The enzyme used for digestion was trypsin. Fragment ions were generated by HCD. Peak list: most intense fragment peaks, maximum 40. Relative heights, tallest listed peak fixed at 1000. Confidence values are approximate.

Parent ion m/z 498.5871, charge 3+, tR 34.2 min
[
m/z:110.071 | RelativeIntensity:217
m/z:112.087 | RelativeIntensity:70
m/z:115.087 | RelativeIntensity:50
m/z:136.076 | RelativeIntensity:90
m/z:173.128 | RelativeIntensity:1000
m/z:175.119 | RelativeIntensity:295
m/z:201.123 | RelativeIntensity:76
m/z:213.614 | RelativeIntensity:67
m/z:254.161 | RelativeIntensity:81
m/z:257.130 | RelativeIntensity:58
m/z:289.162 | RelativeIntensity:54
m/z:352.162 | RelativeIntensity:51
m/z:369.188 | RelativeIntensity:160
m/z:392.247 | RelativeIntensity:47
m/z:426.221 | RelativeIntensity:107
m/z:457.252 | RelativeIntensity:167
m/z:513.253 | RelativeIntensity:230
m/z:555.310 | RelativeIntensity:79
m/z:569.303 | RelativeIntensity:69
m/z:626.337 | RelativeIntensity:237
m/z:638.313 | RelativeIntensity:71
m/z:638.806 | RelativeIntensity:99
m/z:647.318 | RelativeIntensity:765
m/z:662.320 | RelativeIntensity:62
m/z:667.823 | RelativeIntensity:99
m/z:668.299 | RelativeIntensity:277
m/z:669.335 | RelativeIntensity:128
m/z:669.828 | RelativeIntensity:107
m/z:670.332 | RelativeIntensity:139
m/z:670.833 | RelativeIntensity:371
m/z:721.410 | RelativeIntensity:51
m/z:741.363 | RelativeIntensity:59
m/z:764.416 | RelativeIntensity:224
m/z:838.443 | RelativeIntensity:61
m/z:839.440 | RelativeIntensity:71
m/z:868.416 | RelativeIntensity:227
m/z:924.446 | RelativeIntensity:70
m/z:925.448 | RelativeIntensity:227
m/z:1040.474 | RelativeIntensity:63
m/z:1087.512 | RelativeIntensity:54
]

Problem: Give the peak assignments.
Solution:
| m/z | ion |
|---|---|
| 110.071 | immonium H |
| 112.087 | immonium R-NH3 |
| 173.128 | a2 |
| 175.119 | y1 |
| 201.123 | b2 |
| 213.614 | y3^2 |
| 254.161 | int PR |
| 257.130 | y4^2 |
| 289.162 | y2 |
| 369.188 | int PRD |
| 426.221 | y3 |
| 513.253 | y4 |
| 569.303 | b5 |
| 626.337 | y5 |
| 638.313 | y11-H2O^2 |
| 638.806 | y11-NH3^2 |
| 647.318 | y11^2 |
| 668.299 | int PRDPSD |
| 741.363 | y6 |
| 868.416 | b8 |
| 925.448 | y8 |
| 1040.474 | y9 |

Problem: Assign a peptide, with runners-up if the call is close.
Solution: {"SIPRDPSDLSHNR": 0.99}

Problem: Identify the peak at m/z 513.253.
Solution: The peak at m/z 513.253 belongs to y4, i.e. the last 4 residues (SHNR), charge 1+.

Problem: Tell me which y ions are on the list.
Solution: y1, y2, y3, y4, y5, y6, y8, y9 and y11.

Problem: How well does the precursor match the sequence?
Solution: Theory gives m/z 498.5867; the error is then +0.8 ppm.

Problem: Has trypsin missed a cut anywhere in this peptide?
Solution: Missed sites: 1, after R4.